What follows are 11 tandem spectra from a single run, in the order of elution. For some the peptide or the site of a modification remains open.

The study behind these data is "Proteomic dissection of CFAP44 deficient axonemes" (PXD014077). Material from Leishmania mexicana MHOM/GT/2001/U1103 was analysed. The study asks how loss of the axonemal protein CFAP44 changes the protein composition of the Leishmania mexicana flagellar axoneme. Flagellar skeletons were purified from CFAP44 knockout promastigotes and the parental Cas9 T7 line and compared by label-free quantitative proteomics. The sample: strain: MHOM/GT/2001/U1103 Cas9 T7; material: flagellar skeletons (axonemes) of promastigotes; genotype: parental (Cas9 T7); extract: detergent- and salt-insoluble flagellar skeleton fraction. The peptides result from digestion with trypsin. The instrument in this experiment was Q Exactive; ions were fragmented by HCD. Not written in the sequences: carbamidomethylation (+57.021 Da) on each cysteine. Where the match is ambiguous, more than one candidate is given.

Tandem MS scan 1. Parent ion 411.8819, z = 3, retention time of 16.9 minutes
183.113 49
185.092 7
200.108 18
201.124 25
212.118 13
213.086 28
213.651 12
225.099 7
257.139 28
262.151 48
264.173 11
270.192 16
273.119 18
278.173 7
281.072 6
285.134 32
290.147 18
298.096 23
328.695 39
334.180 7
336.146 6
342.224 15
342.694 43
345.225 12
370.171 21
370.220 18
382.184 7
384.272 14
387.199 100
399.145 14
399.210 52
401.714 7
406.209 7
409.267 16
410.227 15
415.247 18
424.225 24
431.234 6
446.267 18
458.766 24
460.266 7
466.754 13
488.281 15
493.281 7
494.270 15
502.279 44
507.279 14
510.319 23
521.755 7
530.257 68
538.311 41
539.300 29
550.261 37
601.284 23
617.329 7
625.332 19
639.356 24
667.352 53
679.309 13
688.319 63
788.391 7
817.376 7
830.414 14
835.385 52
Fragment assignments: none
Potential peptides: no peptide assigned

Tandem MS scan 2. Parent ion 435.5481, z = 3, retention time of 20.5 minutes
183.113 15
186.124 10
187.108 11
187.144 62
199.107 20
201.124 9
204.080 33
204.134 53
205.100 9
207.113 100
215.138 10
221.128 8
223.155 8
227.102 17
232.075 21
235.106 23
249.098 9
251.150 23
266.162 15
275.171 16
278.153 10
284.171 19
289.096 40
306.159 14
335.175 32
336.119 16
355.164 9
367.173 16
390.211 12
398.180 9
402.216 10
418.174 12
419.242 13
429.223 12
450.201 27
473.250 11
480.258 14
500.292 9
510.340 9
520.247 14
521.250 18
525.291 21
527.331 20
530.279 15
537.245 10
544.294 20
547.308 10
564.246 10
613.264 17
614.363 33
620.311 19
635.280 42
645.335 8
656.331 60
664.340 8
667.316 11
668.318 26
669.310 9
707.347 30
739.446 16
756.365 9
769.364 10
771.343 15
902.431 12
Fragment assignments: none
Potential peptides: unidentified

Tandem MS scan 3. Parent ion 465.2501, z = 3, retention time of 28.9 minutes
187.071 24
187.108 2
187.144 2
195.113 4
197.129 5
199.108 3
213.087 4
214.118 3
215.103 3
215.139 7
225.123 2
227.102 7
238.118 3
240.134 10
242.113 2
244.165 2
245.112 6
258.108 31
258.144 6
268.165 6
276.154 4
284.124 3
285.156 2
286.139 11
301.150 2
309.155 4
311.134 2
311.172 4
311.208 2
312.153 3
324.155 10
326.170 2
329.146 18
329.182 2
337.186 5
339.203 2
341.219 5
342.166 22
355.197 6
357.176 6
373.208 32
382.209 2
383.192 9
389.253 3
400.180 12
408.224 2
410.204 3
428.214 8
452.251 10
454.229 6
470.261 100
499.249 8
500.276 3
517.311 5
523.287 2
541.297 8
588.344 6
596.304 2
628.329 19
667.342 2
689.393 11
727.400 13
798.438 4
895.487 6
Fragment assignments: none
Potential peptides: not identified

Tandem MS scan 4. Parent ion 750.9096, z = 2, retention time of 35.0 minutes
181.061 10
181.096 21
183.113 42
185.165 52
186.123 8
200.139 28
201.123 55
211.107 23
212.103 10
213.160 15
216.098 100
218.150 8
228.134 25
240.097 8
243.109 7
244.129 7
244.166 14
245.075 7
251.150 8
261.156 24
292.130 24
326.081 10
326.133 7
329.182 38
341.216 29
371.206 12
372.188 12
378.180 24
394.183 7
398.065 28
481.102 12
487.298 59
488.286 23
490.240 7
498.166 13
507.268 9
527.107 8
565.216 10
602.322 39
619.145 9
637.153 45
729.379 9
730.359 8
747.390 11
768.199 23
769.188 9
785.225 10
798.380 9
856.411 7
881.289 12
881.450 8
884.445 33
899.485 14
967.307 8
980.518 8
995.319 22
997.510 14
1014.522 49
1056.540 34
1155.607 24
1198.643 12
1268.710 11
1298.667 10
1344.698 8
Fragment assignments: 487.298 -> y4; 602.322 -> y5 +D; 216.098 -> b2 +SQ; 329.182 -> b3 +L; 1014.522 -> b9; 1198.643 -> b11 +LA; 1056.540 -> y9-NH3; 1155.607 -> y10-NH3; 341.216 -> int QLV; 371.206 -> int VRD
Potential peptides:
* SQLVTVRDDLAQR - fairly high
From protein: Plectin (LMXM_21_0825, E9AV52)

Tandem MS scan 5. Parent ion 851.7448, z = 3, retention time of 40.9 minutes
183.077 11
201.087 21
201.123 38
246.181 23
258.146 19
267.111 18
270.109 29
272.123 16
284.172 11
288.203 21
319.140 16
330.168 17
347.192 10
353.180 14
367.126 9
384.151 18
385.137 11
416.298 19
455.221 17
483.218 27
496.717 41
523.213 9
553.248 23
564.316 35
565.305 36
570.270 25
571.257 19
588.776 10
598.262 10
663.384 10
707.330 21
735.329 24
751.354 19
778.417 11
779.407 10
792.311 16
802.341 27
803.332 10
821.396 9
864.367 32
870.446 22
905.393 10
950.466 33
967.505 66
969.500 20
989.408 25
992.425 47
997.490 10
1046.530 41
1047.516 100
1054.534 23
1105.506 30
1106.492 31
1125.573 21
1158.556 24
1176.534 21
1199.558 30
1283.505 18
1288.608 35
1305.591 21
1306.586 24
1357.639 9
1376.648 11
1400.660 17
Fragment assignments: none
Potential peptides: unassigned

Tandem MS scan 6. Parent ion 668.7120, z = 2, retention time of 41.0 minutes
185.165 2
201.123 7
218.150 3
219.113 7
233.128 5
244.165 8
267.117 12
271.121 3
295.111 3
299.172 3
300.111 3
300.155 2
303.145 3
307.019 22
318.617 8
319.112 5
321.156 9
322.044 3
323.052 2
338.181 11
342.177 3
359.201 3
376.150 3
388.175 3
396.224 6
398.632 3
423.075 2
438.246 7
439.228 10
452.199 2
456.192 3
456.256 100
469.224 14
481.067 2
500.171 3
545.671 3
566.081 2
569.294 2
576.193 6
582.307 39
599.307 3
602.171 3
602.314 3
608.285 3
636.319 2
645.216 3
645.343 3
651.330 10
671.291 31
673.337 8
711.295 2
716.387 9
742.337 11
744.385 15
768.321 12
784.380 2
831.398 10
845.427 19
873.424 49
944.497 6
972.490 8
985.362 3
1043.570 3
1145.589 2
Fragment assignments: none
Potential peptides: unidentified

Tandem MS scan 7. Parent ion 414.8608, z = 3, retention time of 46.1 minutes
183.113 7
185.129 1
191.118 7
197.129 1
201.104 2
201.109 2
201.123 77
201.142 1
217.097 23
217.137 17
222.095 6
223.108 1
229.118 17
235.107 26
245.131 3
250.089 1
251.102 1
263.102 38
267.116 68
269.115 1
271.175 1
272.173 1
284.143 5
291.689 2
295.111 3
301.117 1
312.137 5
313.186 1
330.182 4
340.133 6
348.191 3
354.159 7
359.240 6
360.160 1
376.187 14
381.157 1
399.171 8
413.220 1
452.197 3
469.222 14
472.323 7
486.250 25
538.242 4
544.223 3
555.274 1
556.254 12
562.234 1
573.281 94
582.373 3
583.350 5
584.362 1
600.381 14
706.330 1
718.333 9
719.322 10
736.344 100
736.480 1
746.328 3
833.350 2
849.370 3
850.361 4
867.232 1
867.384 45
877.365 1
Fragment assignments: none
Potential peptides: no peptide assigned

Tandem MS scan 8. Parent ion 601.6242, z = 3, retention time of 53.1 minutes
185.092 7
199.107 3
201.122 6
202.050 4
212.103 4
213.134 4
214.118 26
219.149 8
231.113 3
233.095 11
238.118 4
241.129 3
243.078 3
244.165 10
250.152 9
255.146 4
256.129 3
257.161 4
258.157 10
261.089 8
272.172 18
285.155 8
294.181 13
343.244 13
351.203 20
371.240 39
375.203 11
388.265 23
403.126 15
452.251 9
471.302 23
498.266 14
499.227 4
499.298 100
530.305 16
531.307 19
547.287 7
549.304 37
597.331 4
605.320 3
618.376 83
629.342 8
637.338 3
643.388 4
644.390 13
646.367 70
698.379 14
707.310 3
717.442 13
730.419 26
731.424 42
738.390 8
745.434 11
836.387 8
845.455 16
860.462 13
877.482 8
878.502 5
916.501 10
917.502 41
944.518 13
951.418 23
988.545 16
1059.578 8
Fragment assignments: none
Potential peptides: no reliable match
Part of the spectrum fits: AAAAWSLGQLGR, 2+, precursor 600.83. Ions: 214.118 -> b3; 285.155 -> b4; 530.305 -> y5; 643.388 -> y6; 730.419 -> y7; 916.501 -> y8

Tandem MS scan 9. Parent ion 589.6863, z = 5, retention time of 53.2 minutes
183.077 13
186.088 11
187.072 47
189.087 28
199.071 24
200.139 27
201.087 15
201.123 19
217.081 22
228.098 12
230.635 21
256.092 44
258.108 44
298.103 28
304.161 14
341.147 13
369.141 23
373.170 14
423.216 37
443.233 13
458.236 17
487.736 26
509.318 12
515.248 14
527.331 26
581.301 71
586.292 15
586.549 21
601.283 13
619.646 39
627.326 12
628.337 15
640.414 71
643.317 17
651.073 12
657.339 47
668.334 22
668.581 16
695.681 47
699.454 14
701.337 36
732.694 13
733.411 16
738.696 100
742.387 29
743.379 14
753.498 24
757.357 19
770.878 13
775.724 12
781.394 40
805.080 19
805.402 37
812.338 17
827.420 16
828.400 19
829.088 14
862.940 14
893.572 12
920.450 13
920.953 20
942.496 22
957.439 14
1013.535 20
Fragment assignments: none
Potential peptides: no peptide assigned

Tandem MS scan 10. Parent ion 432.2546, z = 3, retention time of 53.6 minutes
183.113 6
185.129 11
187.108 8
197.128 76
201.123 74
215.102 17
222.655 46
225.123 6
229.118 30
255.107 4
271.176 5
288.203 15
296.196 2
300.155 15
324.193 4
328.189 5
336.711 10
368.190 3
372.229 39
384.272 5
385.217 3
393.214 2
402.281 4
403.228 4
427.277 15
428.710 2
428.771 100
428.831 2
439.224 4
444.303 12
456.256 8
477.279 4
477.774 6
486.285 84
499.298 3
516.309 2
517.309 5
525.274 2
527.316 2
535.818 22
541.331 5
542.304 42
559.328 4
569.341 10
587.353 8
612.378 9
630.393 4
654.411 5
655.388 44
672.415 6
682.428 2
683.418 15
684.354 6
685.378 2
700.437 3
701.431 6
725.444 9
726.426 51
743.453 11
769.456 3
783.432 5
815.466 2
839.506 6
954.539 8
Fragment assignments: 403.228 -> y3 +QQK; 516.309 -> y4 +I; 672.415 -> y5 +R; 336.711 -> y5++; 743.453 -> y6 +A; 372.229 -> y6++; 428.771 -> y7++ +I; 385.217 -> y3-H2O; 655.388 -> y5-NH3; 726.426 -> y6-NH3; 839.506 -> y7-NH3
Potential peptides:
* MLHGIARIQQK - low

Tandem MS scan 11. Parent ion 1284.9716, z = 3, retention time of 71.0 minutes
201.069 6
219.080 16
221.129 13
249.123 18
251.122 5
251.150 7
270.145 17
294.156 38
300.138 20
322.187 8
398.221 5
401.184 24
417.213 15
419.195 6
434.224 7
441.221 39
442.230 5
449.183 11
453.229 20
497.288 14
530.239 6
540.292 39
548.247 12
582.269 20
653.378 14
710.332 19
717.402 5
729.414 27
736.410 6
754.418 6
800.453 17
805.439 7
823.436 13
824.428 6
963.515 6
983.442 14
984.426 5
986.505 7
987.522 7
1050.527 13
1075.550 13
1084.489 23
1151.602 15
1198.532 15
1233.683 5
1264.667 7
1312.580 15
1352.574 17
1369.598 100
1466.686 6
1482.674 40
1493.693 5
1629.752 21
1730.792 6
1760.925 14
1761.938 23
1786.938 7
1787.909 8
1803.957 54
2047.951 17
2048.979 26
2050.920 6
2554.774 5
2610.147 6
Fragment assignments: none
Potential peptides: no reliable match